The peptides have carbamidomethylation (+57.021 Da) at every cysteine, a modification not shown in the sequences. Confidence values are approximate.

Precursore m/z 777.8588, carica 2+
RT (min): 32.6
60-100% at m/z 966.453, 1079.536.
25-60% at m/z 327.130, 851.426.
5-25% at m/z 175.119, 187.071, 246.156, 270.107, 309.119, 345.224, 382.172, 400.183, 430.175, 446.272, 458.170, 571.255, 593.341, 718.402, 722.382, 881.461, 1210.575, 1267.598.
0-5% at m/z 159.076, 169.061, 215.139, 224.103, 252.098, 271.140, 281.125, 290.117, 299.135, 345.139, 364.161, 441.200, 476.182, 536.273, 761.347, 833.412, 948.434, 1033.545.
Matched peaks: 175.119 -> y1 +R; 246.156 -> y2 +A; 345.224 -> y3 +V; 446.272 -> y4 +T; 593.341 -> y5 +F; 722.382 -> y6 +E; 851.426 -> y7 +E; 966.453 -> y8 +D; 1079.536 -> y9 +I; 1210.575 -> y10 +M; 1267.598 -> y11 +G; 187.071 -> b2 +EG; 345.139 -> b4 +TG; 476.182 -> b5 +M; 833.412 -> y7-H2O; 948.434 -> y8-H2O; 169.061 -> b2-H2O; 270.107 -> b3-H2O; 327.130 -> b4-H2O; 458.170 -> b5-H2O; 571.255 -> b6-H2O; 159.076 -> a2; 290.117 -> internal TGM
Putative peptide: EGTGMIDEEFTVAR (confident)
Chemical formula: C65H103N17O25S | Mass error: -0.1 ppm | Share of listed intensity explained: 79% | Bond coverage: 12 of 13 | Observed mass: 1553.703 Da

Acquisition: The sample was sourced from Homo sapiens. Dissociation method: HCD.